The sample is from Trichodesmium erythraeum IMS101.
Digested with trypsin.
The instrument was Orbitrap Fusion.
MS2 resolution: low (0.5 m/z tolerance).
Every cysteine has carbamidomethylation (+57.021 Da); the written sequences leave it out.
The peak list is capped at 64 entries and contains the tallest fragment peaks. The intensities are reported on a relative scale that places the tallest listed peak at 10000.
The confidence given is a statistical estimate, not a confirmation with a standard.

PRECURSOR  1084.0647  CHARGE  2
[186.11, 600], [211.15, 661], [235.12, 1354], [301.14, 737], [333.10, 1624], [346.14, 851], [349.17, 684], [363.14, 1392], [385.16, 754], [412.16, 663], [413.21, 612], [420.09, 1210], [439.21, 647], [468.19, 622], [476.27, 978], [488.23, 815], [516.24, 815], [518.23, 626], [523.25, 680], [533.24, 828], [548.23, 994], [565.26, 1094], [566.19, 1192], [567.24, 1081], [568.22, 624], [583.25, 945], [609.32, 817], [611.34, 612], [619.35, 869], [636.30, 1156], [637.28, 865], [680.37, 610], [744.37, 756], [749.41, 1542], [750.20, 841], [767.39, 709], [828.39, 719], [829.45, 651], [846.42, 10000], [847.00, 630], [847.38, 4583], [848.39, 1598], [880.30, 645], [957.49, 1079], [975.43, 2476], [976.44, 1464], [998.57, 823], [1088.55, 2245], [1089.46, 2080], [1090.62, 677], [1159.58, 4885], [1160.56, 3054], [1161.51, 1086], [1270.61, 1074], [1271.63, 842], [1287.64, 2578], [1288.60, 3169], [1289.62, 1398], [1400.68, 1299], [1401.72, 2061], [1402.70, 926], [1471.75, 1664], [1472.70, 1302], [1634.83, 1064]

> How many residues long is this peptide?
Length: 19 residues.

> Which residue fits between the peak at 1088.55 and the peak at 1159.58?
Gap 71.03: alanine (A), residue mass 71.04.

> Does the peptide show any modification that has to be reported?
No modification to report.

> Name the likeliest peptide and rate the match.
- ISFGQYALQALEPSWITSR (0.99)

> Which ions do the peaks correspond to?
346.14 y3-NH3, 363.14 y3, 476.27 y4, 516.24 b5-NH3, 533.24 b5, 749.41 y6, 767.39 b7, 828.39 y7-H2O, 846.42 y7, 880.30 b8, 957.49 y8-H2O, 975.43 y8, 976.44 y8 iso1, 1088.55 y9, 1159.58 y10, 1160.56 y10 iso1, 1270.61 y11-NH3, 1271.63 y11-NH3 iso1, 1287.64 y11, 1400.68 y12, 1401.72 b13-NH3, 1402.70 b13-NH3 iso1, 1471.75 y13, 1472.70 y13 iso1, 1634.83 y14

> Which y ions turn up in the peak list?
y3, y4, y6, y7, y8, y9, y10, y11, y12, y13 and y14.

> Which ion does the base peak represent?
m/z 846.42 represents y7, namely the last 7 residues (PSWITSR), charge 1+.

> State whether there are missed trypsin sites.
Count: 0.

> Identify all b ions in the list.
b5, b7 and b8.